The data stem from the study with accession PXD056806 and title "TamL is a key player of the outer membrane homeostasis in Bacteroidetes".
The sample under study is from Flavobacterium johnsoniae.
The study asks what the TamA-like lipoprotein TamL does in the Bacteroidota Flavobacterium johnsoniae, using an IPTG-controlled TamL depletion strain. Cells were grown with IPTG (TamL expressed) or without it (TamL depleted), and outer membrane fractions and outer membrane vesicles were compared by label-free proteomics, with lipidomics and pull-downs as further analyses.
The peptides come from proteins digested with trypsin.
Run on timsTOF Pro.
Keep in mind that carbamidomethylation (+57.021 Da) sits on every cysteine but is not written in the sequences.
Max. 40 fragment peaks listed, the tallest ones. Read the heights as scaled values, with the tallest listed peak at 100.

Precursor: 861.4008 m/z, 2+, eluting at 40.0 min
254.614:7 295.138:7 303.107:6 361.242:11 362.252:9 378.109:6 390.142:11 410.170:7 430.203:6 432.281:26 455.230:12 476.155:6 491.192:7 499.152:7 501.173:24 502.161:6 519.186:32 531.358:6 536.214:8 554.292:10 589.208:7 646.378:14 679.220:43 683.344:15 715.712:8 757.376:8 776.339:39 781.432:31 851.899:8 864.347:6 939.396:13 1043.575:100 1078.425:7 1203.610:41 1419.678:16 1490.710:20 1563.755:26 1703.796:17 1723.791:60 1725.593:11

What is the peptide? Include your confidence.
1. ACASECPSNVDVATLK	confident, 99%

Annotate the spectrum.
361.242,y3
432.281,y4
531.358,y5
646.378,y6
1043.575,y10
1203.610,y11
1419.678,y13
1490.710,y14
303.107,b3
390.142,b4
519.186,b5
679.220,b6
501.173,b5-H2O
491.192,a5

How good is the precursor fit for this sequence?
+6.4 ppm, based on a calculated m/z of 861.3953.

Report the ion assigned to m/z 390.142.
Peak at m/z 390.142, assigned b4: the first 4 residues (ACAS), charge 1+.

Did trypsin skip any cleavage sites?
No.

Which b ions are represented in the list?
b3, b4, b5 and b6.